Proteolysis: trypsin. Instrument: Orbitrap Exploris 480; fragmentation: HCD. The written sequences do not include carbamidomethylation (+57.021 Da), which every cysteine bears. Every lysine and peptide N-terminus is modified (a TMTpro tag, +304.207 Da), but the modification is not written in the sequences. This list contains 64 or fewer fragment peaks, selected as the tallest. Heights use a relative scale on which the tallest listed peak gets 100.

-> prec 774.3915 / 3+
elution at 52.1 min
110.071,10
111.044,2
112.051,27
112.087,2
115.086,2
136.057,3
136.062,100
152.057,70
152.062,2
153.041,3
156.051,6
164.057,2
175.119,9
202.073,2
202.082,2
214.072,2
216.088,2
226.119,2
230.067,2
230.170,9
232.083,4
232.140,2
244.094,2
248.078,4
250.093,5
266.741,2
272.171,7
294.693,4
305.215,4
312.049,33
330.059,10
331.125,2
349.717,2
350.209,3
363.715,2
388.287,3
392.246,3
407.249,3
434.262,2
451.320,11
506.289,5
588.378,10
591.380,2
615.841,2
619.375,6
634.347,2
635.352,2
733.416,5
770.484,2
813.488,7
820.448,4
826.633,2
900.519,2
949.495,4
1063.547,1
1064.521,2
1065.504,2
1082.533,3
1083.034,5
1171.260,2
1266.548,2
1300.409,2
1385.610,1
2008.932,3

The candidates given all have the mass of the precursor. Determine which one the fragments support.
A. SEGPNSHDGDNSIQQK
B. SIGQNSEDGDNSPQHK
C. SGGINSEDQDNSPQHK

C - SGGINSEDQDNSPQHK. Count the b and y ions that match: 2 for A, 7 for B and 13 for C.

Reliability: 99%
Peaks accounted for: 451.320 is y1 +K; 588.378 is y2 +H; 294.693 is y2++; 813.488 is y4 +PQ; 407.249 is y4++; 900.519 is y5 +S; 392.246 is b1 +S; 506.289 is b3 +GG; 619.375 is b4 +I; 733.416 is b5 +N; 820.448 is b6 +S; 949.495 is b7 +E; 1064.521 is b8 +D; 350.209 is y3-NH3++; 591.380 is a4; 110.071 is immonium H; 305.215 is intact tag